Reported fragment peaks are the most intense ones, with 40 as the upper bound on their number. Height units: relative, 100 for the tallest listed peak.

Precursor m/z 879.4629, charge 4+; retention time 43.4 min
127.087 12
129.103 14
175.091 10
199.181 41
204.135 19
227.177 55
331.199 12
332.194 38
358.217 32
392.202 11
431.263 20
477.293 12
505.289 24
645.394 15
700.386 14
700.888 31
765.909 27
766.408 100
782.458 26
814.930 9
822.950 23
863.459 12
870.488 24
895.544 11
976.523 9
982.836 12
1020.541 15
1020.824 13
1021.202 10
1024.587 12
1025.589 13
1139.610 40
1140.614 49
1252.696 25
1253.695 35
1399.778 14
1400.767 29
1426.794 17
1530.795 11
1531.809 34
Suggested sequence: AMGPVIDELAAEYEGKVLIVKMNVDDNPATPSK
Estimated confidence: 0.60
Next best: anything else, 0.40
Precursor neutral mass: 3513.822 Da
Peaks accounted for:
331.199	y3
814.930	y15^2+
982.836	y27^3+
1020.541	y28^3+
129.103	y1-H2O
976.523	y18-NH3^2+
175.091	a2

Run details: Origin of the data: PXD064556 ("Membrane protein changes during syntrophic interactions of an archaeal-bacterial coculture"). The study's record names Nitratidesulfovibrio vulgaris str. Hildenborough and Methanococcus maripaludis S2. Sample conditions: material: whole cells; medium: CCMA medium, anaerobic, 37 °C; time: stationary phase. Protease for the digest: trypsin. MS2 spectra: HCD, acquired on Orbitrap Exploris 480.